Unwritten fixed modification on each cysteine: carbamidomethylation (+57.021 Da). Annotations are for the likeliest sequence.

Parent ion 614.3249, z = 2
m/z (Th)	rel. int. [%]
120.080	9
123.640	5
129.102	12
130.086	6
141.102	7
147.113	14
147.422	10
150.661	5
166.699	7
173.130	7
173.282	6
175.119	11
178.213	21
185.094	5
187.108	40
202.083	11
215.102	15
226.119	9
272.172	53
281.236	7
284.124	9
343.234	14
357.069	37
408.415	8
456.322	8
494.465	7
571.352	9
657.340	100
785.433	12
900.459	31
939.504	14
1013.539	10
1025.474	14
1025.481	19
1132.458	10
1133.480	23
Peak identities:
147.113 → y1
657.340 → y6
785.433 → y7
900.459 → y8
1013.539 → y9
215.102 → b2
129.102 → y1-H2O
130.086 → y1-NH3
187.108 → a2
Plausible peptides:
1) DVIDKPPCVGK - 99%
Molecular formula: C53H90N14O17S
Calculated monoisotopic mass: 1226.6329 Da
Intensity explained: 41%
Organism: Trichoplusia ni
Observed mass: 1226.635 Da
Order not fixed by the main ion series: D1-V2, P6-G10

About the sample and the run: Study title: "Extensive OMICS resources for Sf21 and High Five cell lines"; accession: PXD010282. Organisms in this study: Spodoptera frugiperda and Trichoplusia ni. The sample: strain: High Five; material: cells; extract: tryptic peptides, high pH reversed-phase prefractionated; method: MaxQuant Andromeda peak list, HCD FTMS. The proteins underwent trypsin digestion. Processing: isotope clusters collapsed and converted to charge 1; other peaks left as measured.